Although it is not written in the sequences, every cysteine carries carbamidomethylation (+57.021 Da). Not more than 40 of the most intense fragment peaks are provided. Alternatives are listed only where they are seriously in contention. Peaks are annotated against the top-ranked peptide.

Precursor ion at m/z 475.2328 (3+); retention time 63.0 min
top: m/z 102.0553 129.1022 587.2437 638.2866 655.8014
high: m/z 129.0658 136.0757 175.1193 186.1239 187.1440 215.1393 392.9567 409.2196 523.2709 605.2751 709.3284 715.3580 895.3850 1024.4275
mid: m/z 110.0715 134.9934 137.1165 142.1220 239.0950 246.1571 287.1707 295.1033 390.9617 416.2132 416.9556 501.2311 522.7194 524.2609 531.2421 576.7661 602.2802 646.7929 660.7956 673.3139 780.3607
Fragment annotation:
- 175.1193: y1
- 246.1571: y2
- 409.2196: y3
- 523.2709: y4
- 638.2866: y5
- 709.3284: y6
- 780.3607: y7
- 895.3850: y8
- 1024.4275: y9
- 576.7661: y10(2+)
- 605.2751: y11(2+)
- 655.8014: y12(2+)
- 215.1393: b2
- 715.3580: b7
- 646.7929: y12-H2O(2+)
- 187.1440: a2
- 186.1239: int. GK
- 287.1707: int. TGK
- 416.2132: int. TGKE
- 102.0553: E immonium
- 136.0757: Y immonium
Proposed sequence: ITGKEDAAN(deam)NYAR
Conf.: strong, 90%
Other contenders: ITGKEDAANN(deam)YAR (very weak, 5%)
Theoretical neutral mass: 1422.6739 Da | Mass error: +1.9 ppm | Explained intensity: 64% | Backbone bonds with an ion: 12 of 12 | Neutral mass: 1422.677 Da

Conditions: Biological source: Homo sapiens. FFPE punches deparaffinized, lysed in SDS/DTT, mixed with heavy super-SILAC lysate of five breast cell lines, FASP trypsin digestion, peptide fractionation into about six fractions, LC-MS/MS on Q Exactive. The sample: material: breast tumour tissue (FFPE) spiked with super-SILAC mix. Frag. method: HCD.